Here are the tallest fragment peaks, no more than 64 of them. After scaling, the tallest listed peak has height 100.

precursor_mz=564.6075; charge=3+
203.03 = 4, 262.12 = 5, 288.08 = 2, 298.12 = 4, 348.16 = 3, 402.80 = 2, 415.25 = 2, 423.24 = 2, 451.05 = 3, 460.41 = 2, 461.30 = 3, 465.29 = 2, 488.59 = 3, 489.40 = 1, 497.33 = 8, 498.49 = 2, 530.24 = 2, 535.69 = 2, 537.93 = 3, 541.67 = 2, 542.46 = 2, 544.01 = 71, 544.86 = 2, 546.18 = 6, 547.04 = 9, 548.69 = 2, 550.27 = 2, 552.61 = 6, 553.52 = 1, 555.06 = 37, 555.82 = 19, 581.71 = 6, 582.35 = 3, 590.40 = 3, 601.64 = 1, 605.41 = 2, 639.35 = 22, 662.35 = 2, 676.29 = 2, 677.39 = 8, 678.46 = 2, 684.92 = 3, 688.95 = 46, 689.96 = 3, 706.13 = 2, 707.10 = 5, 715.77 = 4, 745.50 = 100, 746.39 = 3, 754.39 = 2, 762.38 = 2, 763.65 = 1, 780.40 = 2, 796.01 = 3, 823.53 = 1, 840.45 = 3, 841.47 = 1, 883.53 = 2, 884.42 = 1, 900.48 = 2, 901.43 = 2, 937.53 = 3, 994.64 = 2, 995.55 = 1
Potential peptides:
1. TTIVDGEGN(deam)KADIDSR [0.95]
Modified residues: deamidation on N9 | Elemental formula: C68H114N20O30 | Precursor mass error: -0.2 ppm | Explained intensity: 61% | Bonds covered: 9 of 15 | From protein: Chaperonin GroEL (groEL, A0A1M5YVS5) | Location: 328-343 | Taxon: Butyrivibrio fibrisolvens | Neutral mass: 1690.801 Da | Order not fixed by the main ion series: G6-N9, D12-D14, S15-R16
Fragment ions: [(203.03, "b2"), (262.12, "y2"), (298.12, "b3-H2O"), (402.80, "y7^2+"), (497.33, "y14^3+"), (530.24, "b5"), (544.01, "b11^2+"), (581.71, "y11^2+"), (639.35, "y12^2+"), (676.29, "y6"), (688.95, "y13^2+"), (715.77, "b14^2+"), (745.50, "y14^2+"), (796.01, "y15^2+")]

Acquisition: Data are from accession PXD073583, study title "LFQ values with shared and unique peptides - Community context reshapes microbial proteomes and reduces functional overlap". The sample: medium: YCFA medium. enzyme=trypsin. The spectra were recorded with CID fragmentation. Expect fragment mass errors of up to 0.5 m/z.